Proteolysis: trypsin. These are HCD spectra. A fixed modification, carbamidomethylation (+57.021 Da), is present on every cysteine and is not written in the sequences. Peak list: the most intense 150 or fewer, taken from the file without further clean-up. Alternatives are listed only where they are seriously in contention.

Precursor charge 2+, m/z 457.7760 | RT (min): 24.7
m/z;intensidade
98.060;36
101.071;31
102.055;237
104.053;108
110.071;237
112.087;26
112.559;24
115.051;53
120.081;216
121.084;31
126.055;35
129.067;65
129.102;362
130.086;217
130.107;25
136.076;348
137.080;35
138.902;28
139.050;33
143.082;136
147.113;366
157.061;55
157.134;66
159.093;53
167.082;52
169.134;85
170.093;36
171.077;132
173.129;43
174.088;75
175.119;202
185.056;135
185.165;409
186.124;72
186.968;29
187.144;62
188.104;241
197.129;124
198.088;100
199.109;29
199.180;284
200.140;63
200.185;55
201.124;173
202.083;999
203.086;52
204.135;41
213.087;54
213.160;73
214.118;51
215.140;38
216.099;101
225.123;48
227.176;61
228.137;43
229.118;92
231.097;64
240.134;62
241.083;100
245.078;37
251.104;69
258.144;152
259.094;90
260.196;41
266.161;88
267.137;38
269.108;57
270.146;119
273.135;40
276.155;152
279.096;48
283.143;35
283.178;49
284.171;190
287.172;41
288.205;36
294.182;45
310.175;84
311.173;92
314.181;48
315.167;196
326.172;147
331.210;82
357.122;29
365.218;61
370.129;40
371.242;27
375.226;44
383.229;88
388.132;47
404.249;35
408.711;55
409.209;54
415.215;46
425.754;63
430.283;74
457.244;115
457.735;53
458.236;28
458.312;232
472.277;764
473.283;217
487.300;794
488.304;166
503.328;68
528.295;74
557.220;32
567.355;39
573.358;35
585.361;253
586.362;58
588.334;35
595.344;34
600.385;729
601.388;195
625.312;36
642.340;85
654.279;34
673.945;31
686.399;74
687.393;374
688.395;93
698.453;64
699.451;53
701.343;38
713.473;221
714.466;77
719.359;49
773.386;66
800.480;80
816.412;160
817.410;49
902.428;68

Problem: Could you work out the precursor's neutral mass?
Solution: Using (m/z − 1.00728) × 2, the mass is 913.537 Da.

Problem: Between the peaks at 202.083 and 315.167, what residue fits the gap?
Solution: Taking the difference yields 113.084, in agreement with leucine or isoleucine (L/I), residue mass 113.084.

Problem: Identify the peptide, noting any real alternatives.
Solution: SNIIGVGVR (confidence 0.95)

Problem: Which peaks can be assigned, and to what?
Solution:
- 202.083: b2
- 487.300: y5
- 600.385: y6
- 713.473: y7
- 175.119: y1
- 315.167: b3
- 601.388: y6 13C
- 488.304: y5 13C
- 185.056: b2-NH3
- 331.210: y3
- 174.088: a2
- 430.283: y4
- 203.086: b2 13C
- 214.118: internal GVG
- 314.181: y3-NH3
- 287.172: a3
- 112.087: imm. R-NH3

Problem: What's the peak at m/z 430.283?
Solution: m/z 430.283, ion y4, the last 4 residues (VGVR), charge 1+.